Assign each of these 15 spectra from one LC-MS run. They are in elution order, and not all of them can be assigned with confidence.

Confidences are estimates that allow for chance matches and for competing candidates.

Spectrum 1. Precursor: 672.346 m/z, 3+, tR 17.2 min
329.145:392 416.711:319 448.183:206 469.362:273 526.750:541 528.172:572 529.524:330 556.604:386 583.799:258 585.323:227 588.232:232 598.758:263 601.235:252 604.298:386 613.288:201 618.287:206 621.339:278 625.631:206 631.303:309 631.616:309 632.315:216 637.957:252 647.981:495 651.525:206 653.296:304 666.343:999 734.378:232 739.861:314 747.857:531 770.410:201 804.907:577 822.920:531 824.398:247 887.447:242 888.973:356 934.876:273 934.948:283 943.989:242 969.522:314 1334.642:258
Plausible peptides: {"(cam)-ALEHKVDLEDYKNQQK": "doubtful"}
Fragment matches:
329.145 392 ?
416.711 319 b7-H2O^2
448.183 206 ?
469.362 273 ?
526.750 541 y8^2
528.172 572 ?
529.524 330 ?
556.604 386 ?
583.799 258 ?
585.323 227 ?
588.232 232 ?
598.758 263 ?
601.235 252 ?
604.298 386 b10^2
613.288 201 ?
618.287 206 ?
621.339 278 ?
625.631 206 ?
631.303 309 ?
631.616 309 ?
632.315 216 ?
637.957 252 ?
647.981 495 ?
651.525 206 ?
653.296 304 ?
666.343 999 parent-H2O^3
734.378 232 ?
739.861 314 ?
747.857 531 ?
770.410 201 ?
804.907 577 ?
822.920 531 y13^2
824.398 247 ?
887.447 242 y14^2
888.973 356 ?
934.876 273 ?
934.948 283 b15^2
943.989 242 y15^2
969.522 314 ?
1334.642 258 ?

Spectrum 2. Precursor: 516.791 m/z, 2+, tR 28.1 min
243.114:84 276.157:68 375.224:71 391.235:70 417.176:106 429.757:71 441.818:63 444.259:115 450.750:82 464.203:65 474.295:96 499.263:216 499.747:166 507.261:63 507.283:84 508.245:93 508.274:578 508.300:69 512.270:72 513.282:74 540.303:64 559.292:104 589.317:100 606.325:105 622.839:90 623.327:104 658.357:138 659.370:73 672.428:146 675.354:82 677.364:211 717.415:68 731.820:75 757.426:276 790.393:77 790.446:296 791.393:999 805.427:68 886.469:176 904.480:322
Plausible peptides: {"KIW(ox)DVVEK": "fairly confident"}
Explained intensity: 54% | Stretches of unproven order: none
Fragment matches:
243.114 84 ?
276.157 68 y2
375.224 71 y3
391.235 70 ?
417.176 106 int W(ox)DV
429.757 71 ?
441.818 63 ?
444.259 115 b3
450.750 82 ?
464.203 65 ?
474.295 96 y4
499.263 216 ?
499.747 166 ?
507.261 63 ?
507.283 84 ?
508.245 93 ?
508.274 578 parent-NH3^2
508.300 69 ?
512.270 72 ?
513.282 74 ?
540.303 64 ?
559.292 104 b4
589.317 100 y5
606.325 105 ?
622.839 90 ?
623.327 104 ?
658.357 138 b5
659.370 73 ?
672.428 146 ?
675.354 82 ?
677.364 211 ?
717.415 68 ?
731.820 75 ?
757.426 276 b6
790.393 77 ?
790.446 296 ?
791.393 999 y6
805.427 68 ?
886.469 176 b7
904.480 322 y7

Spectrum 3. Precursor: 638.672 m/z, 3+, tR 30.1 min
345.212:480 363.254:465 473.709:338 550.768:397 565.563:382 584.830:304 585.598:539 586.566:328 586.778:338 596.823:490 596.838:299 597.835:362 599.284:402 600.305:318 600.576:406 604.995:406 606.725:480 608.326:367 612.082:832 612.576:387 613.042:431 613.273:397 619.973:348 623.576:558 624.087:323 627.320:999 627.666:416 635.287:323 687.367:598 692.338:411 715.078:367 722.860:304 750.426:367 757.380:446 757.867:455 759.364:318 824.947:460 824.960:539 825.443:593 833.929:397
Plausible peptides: not identified

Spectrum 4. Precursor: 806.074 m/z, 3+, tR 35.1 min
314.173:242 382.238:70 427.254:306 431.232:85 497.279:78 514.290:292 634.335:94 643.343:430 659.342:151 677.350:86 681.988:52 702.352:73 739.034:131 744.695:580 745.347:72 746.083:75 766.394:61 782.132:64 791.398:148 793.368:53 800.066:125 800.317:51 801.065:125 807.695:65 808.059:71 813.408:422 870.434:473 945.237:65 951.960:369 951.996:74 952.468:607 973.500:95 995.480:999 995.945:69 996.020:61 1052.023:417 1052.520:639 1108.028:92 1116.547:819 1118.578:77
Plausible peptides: {"AIQ(deam)ISYNPDQPSKPNNIESATK": "fairly confident"}
Explained intensity: 83% | Stretches of unproven order: A1-I2, P8-Q10, P11-K13, P14-K22
Fragment matches:
314.173 242 b3
382.238 70 ?
427.254 306 b4
431.232 85 ?
497.279 78 ?
514.290 292 b5
634.335 94 y12-H2O^2
643.343 430 y12^2
659.342 151 b6-H2O
677.350 86 b6
681.988 52 ?
702.352 73 ?
739.034 131 ?
744.695 580 y20^3
745.347 72 ?
746.083 75 ?
766.394 61 ?
782.132 64 ?
791.398 148 b7
793.368 53 ?
800.066 125 parent-H2O^3
800.317 51 ?
801.065 125 ?
807.695 65 ?
808.059 71 ?
813.408 422 y15^2
870.434 473 y16^2
945.237 65 ?
951.960 369 y17^2
951.996 74 ?
952.468 607 y17^2 iso1
973.500 95 y9
995.480 999 y18^2
995.945 69 ?
996.020 61 ?
1052.023 417 y19^2
1052.520 639 y19^2 iso1
1108.028 92 y20-NH3^2
1116.547 819 y20^2
1118.578 77 ?

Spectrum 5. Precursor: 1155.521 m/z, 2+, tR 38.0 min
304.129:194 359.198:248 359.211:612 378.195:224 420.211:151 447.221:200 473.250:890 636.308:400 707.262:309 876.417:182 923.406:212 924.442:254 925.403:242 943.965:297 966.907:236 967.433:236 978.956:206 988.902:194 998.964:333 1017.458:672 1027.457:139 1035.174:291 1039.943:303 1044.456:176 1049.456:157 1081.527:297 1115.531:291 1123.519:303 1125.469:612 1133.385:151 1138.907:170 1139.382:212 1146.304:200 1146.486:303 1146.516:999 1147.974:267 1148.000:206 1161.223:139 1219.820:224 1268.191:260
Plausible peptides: {"LYTSPTW(ox)SQSVM(ox)SSSYNPSR": "doubtful"}
Fragment matches:
304.129 194 ?
359.198 248 y3
359.211 612 ?
378.195 224 b3
420.211 151 ?
447.221 200 b4-H2O
473.250 890 y4
636.308 400 y5
707.262 309 ?
876.417 182 ?
923.406 212 y16^2
924.442 254 ?
925.403 242 ?
943.965 297 ?
966.907 236 y17^2
967.433 236 ?
978.956 206 ?
988.902 194 ?
998.964 333 ?
1017.458 672 y18^2
1027.457 139 ?
1035.174 291 ?
1039.943 303 ?
1044.456 176 y9
1049.456 157 ?
1081.527 297 ?
1115.531 291 ?
1123.519 303 parent-CH4SO^2
1125.469 612 ?
1133.385 151 ?
1138.907 170 ?
1139.382 212 ?
1146.304 200 ?
1146.486 303 ?
1146.516 999 parent-H2O^2
1147.974 267 ?
1148.000 206 ?
1161.223 139 ?
1219.820 224 ?
1268.191 260 ?

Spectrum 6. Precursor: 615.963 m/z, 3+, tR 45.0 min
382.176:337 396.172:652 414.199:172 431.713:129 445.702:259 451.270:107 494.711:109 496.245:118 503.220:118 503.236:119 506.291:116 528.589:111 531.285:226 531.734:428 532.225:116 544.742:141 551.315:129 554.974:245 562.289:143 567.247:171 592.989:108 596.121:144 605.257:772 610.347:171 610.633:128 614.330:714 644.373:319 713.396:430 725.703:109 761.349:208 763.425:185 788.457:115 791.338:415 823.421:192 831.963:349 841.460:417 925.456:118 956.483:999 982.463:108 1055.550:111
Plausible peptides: {"HHW(ox)QWVDGAVYIYR": "leaning"}
Fragment matches:
382.176 337 ?
396.172 652 b5^2
414.199 172 ?
431.713 129 ?
445.702 259 b6^2
451.270 107 y3
494.711 109 b7-NH3^2
496.245 118 ?
503.220 118 b7^2
503.236 119 ?
506.291 116 ?
528.589 111 ?
531.285 226 ?
531.734 428 b8^2
532.225 116 ?
544.742 141 ?
551.315 129 ?
554.974 245 ?
562.289 143 ?
567.247 171 b9^2
592.989 108 ?
596.121 144 ?
605.257 772 b4
610.347 171 ?
610.633 128 ?
614.330 714 y4
644.373 319 ?
713.396 430 y5
725.703 109 ?
761.349 208 ?
763.425 185 ?
788.457 115 ?
791.338 415 b5
823.421 192 ?
831.963 349 ?
841.460 417 y7
925.456 118 ?
956.483 999 y8
982.463 108 ?
1055.550 111 y9

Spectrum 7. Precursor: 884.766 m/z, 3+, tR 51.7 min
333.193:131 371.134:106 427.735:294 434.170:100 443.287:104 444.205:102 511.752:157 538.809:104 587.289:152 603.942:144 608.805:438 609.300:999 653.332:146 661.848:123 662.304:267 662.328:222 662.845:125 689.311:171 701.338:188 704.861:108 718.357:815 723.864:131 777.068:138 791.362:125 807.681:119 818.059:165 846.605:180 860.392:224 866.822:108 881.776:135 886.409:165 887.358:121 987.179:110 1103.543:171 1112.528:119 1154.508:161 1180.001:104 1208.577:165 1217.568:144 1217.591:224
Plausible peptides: no peptide assigned

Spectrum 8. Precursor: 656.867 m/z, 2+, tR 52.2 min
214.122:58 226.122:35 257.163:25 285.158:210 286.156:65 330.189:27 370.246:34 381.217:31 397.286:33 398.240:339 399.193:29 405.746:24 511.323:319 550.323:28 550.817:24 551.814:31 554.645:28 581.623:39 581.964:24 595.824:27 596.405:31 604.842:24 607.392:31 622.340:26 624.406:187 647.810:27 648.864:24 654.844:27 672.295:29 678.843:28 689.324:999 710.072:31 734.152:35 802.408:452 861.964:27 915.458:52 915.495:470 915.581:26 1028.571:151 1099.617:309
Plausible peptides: {"NVAILIPENW(ox)K": "leaning", "NVAILIP(ox)ENWK": "doubtful"}
The fragments leave the site open.
Fragment matches for the first candidate:
214.122 58 b2
226.122 35 ?
257.163 25 a3
285.158 210 b3
286.156 65 ?
330.189 27 ?
370.246 34 a4
381.217 31 b4-NH3
397.286 33 ?
398.240 339 b4
399.193 29 ?
405.746 24 ?
511.323 319 b5
550.323 28 ?
550.817 24 ?
551.814 31 ?
554.645 28 ?
581.623 39 ?
581.964 24 ?
595.824 27 ?
596.405 31 ?
604.842 24 ?
607.392 31 ?
622.340 26 ?
624.406 187 b6
647.810 27 ?
648.864 24 ?
654.844 27 ?
672.295 29 y5-NH3
678.843 28 ?
689.324 999 y5
710.072 31 ?
734.152 35 ?
802.408 452 y6
861.964 27 ?
915.458 52 ?
915.495 470 y7
915.581 26 ?
1028.571 151 y8
1099.617 309 y9

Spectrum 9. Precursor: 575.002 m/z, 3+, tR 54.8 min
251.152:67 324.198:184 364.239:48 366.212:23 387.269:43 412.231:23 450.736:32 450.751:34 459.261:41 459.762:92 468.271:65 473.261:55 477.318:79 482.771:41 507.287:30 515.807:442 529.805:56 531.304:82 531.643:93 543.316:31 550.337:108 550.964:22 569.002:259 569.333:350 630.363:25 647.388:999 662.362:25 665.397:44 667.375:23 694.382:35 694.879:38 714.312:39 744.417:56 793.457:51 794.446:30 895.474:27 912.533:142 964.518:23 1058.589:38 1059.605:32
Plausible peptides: unknown

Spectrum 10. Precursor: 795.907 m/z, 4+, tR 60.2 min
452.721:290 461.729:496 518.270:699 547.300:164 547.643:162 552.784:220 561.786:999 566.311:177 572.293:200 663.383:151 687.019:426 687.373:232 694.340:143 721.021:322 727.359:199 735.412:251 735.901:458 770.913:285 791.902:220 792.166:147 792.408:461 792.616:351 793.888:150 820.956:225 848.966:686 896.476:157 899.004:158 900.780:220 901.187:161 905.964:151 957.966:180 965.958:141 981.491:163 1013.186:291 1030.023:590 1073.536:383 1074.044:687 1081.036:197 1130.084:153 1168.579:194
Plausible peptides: {"GHRDVQQTLSPGDELYKIIQQW(ox)PHYR": "doubtful", "GHRDVQQTLSP(ox)GDELYKIIQQWPHYR": "doubtful"}
The fragments leave the site open.
Fragment matches for the first candidate:
452.721 290 b8-H2O^2
461.729 496 b8^2
518.270 699 b9^2
547.300 164 ?
547.643 162 ?
552.784 220 b10-H2O^2
561.786 999 b10^2
566.311 177 ?
572.293 200 y4
663.383 151 ?
687.019 426 y16^3
687.373 232 ?
694.340 143 ?
721.021 322 ?
727.359 199 ?
735.412 251 ?
735.901 458 ?
770.913 285 ?
791.902 220 ?
792.166 147 ?
792.408 461 ?
792.616 351 ?
793.888 150 ?
820.956 225 ?
848.966 686 ?
896.476 157 ?
899.004 158 ?
900.780 220 ?
901.187 161 ?
905.964 151 ?
957.966 180 ?
965.958 141 ?
981.491 163 y15^2
1013.186 291 ?
1030.023 590 y16^2
1073.536 383 y17^2
1074.044 687 y17^2 iso1
1081.036 197 ?
1130.084 153 y18^2
1168.579 194 ?

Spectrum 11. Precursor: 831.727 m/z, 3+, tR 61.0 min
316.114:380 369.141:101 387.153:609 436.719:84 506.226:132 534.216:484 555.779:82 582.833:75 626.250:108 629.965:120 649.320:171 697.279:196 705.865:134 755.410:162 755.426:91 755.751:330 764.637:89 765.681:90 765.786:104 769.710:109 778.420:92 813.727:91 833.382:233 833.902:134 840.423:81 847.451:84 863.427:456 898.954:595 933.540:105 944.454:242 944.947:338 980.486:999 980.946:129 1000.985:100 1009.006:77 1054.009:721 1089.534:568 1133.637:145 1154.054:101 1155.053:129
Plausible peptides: {"DAEAFYASEVLSTN(deam)FKDSEAAVK": "leaning"}
Fragment matches:
316.114 380 b3
369.141 101 b4-H2O
387.153 609 b4
436.719 84 ?
506.226 132 a5
534.216 484 b5
555.779 82 ?
582.833 75 ?
626.250 108 ?
629.965 120 ?
649.320 171 y12^2
697.279 196 b6
705.865 134 y13^2
755.410 162 ?
755.426 91 ?
755.751 330 ?
764.637 89 ?
765.681 90 ?
765.786 104 ?
769.710 109 y21^3
778.420 92 ?
813.727 91 ?
833.382 233 ?
833.902 134 ?
840.423 81 ?
847.451 84 y8
863.427 456 y16^2
898.954 595 y17^2
933.540 105 ?
944.454 242 ?
944.947 338 ?
980.486 999 y18^2
980.946 129 ?
1000.985 100 ?
1009.006 77 ?
1054.009 721 y19^2
1089.534 568 y20^2
1133.637 145 ?
1154.054 101 y21^2
1155.053 129 ?

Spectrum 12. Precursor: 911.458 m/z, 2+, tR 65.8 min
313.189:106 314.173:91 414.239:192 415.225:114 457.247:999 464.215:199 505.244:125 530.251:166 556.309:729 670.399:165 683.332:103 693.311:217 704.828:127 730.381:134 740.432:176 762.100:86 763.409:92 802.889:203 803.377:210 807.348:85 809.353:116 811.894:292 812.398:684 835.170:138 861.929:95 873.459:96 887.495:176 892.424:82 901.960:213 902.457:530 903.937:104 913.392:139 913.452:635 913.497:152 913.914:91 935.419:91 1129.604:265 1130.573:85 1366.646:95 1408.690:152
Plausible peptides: {"VVN(deam)TDYNQFAIVYFK": "tentative"}
Fragment matches:
313.189 106 ?
314.173 91 b3
414.239 192 ?
415.225 114 b4
457.247 999 y3
464.215 199 ?
505.244 125 ?
530.251 166 b5
556.309 729 y4
670.399 165 ?
683.332 103 ?
693.311 217 b6
704.828 127 ?
730.381 134 ?
740.432 176 y6
762.100 86 ?
763.409 92 ?
802.889 203 ?
803.377 210 y13-H2O^2
807.348 85 b7
809.353 116 ?
811.894 292 ?
812.398 684 y13^2
835.170 138 ?
861.929 95 y14^2
873.459 96 ?
887.495 176 y7
892.424 82 ?
901.960 213 ?
902.457 530 parent-H2O^2
903.937 104 ?
913.392 139 ?
913.452 635 ?
913.497 152 ?
913.914 91 ?
935.419 91 b8
1129.604 265 y9
1130.573 85 ?
1366.646 95 ?
1408.690 152 ?

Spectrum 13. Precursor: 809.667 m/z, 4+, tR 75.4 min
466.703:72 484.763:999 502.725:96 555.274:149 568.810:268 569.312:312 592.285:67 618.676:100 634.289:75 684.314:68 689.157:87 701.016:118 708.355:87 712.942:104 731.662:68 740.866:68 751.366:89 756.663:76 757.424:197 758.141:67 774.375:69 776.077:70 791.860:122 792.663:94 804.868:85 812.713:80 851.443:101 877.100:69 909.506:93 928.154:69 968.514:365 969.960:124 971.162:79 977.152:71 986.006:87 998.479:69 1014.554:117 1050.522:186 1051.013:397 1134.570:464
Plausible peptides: {"APSAEVEM(ox)TAYVILAHVTAQPAPNPEDLKR as its M+1 isotope": "tentative", "APSAEVEM(ox)TAYVILAHVTAQ(deam)PAPNPEDLKR": "doubtful"}
The 1 Da shift has two readings: isotope or deamidation.
Fragment matches for the first candidate:
466.703 72 ?
484.763 999 y8^2
502.725 96 ?
555.274 149 b6
568.810 268 y10^2
569.312 312 y10^2 iso1
592.285 67 ?
618.676 100 ?
634.289 75 ?
684.314 68 b7
689.157 87 ?
701.016 118 ?
708.355 87 ?
712.942 104 ?
731.662 68 ?
740.866 68 ?
751.366 89 ?
756.663 76 ?
757.424 197 y6
758.141 67 ?
774.375 69 ?
776.077 70 ?
791.860 122 ?
792.663 94 ?
804.868 85 ?
812.713 80 ?
851.443 101 ?
877.100 69 ?
909.506 93 ?
928.154 69 ?
968.514 365 y8
969.960 124 ?
971.162 79 ?
977.152 71 ?
986.006 87 b19^2
998.479 69 ?
1014.554 117 ?
1050.522 186 ?
1051.013 397 ?
1134.570 464 ?

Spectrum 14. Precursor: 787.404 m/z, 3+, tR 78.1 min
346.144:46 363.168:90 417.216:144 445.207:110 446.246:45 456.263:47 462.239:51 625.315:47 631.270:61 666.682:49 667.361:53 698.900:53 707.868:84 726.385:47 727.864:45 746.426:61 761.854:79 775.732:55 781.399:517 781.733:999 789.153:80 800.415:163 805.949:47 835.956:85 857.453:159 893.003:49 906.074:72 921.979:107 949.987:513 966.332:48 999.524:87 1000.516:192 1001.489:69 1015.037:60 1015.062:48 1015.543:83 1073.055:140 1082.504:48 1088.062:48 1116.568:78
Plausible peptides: {"QSFVGEIWDVSLW(ox)DHVVSLK": "doubtful", "QSFVGEIW(ox)DVSLWDHVVSLK": "doubtful"}
The fragments leave the site open.
Fragment matches for the first candidate:
346.144 46 b3-NH3
363.168 90 b3
417.216 144 ?
445.207 110 b4-NH3
446.246 45 ?
456.263 47 ?
462.239 51 b4
625.315 47 ?
631.270 61 b6-NH3
666.682 49 y17^3
667.361 53 ?
698.900 53 ?
707.868 84 ?
726.385 47 ?
727.864 45 ?
746.426 61 ?
761.854 79 ?
775.732 55 ?
781.399 517 parent-H2O^3
781.733 999 parent-NH3^3
789.153 80 ?
800.415 163 y13^2
805.949 47 ?
835.956 85 ?
857.453 159 ?
893.003 49 ?
906.074 72 ?
921.979 107 ?
949.987 513 y16^2
966.332 48 ?
999.524 87 y8
1000.516 192 ?
1001.489 69 ?
1015.037 60 ?
1015.062 48 ?
1015.543 83 ?
1073.055 140 y18^2
1082.504 48 ?
1088.062 48 ?
1116.568 78 y19^2

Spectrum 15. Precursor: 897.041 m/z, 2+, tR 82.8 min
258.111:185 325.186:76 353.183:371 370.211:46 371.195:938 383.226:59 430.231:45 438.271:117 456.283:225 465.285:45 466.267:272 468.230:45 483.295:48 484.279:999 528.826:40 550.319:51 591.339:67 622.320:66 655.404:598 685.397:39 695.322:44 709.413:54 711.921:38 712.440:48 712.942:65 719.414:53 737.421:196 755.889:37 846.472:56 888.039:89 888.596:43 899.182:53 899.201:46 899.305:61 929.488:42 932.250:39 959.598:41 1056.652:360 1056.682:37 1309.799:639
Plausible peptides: {"Q(deam)QLIPGVPFLLQALVR": "leaning", "QQ(deam)LIPGVPFLLQALVR": "doubtful"}
The fragments leave the site open.
Fragment matches for the first candidate:
258.111 185 b2
325.186 76 ?
353.183 371 b3-H2O
370.211 46 ?
371.195 938 b3
383.226 59 ?
430.231 45 ?
438.271 117 ?
456.283 225 a4
465.285 45 ?
466.267 272 b4-H2O
468.230 45 ?
483.295 48 ?
484.279 999 b4
528.826 40 y9^2
550.319 51 ?
591.339 67 ?
622.320 66 ?
655.404 598 y12^2
685.397 39 ?
695.322 44 ?
709.413 54 ?
711.921 38 ?
712.440 48 ?
712.942 65 ?
719.414 53 b7-H2O
737.421 196 b7
755.889 37 ?
846.472 56 ?
888.039 89 parent-H2O^2
888.596 43 ?
899.182 53 ?
899.201 46 ?
899.305 61 ?
929.488 42 ?
932.250 39 ?
959.598 41 y8
1056.652 360 y9
1056.682 37 ?
1309.799 639 y12

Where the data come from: Source organism: Bos taurus. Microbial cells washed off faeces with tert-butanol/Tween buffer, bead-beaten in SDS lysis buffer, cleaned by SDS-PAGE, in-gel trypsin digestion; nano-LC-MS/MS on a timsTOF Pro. Recorded for this sample: material: feces; setting: rewilded free-ranging herd, forest and coastal foraging; extract: microbial cell protein, in-gel tryptic digest. The digesting enzyme was trypsin. Instrument of acquisition: timsTOF Pro.